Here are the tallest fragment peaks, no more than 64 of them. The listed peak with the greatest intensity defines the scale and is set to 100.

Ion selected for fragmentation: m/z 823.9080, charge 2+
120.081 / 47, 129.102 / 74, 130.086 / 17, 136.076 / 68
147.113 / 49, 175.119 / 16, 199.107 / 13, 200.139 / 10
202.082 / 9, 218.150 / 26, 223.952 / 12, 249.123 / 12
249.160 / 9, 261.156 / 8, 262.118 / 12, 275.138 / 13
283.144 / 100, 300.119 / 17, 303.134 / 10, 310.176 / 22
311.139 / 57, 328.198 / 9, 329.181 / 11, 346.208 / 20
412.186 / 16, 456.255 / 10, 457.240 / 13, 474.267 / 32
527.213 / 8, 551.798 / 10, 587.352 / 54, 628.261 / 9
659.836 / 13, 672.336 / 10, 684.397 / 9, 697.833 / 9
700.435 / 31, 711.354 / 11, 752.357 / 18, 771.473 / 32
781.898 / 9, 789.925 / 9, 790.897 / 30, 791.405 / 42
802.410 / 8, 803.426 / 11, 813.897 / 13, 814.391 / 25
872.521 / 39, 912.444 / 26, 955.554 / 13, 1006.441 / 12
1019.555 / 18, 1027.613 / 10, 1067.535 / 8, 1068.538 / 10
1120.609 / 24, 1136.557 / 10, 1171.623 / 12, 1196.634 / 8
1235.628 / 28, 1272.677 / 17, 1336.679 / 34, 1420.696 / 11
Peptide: YFTDTM[Oxidation]TAIIQQAK
Posterior probability: 0.99
Modified residues: oxidation on M6 | Calculated mass: 1645.8022 Da | Mass error: -0.4 ppm | From protein: Protein strawberry notch (sno, A8JUV0) | Taxon: Drosophila melanogaster | Measured neutral mass: 1645.801 Da | Stretches of unproven order: Y1-F2
Interpreted peaks: 120.08 is F immonium, 129.10 is y1-H2O, 130.09 is y1-NH3, 136.08 is Y immonium, 147.11 is y1, 200.14 is y2-H2O, 218.15 is y2, 249.12 is internal-FT, 283.14 is a2, 311.14 is b2, 328.20 is y3-H2O, 329.18 is y3-NH3, 346.21 is y3, 412.19 is b3, 456.26 is y4-H2O, 457.24 is y4-NH3, 474.27 is y4, 527.21 is b4, 551.80 is y10-H2O^2, 587.35 is y5, 628.26 is b5, 659.84 is y12-H2O^2, 700.44 is y6, 771.47 is y7, 872.52 is y8, 955.55 is y9-CH4SO, 1019.56 is y9, 1120.61 is y10, 1171.62 is y11-CH4SO, 1235.63 is y11, 1272.68 is y12-CH4SO, 1336.68 is y12

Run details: The biological source of the sample is Drosophila melanogaster. The study asks how the E3 ubiquitin ligase Hakai contributes to the m6A mRNA methyltransferase complex in Drosophila S2R+ cells. Proteome analyses compared Hakai-depleted cells with lacZ dsRNA control cells using SILAC forward and reverse label swaps, and label-free proteomes were acquired for control knockdowns. Sample details: strain: S2R+; material: cells; genotype: control knockdown (lacZ dsRNA). Enzyme: trypsin. MS instrument: Q Exactive Plus | fragmentation: HCD.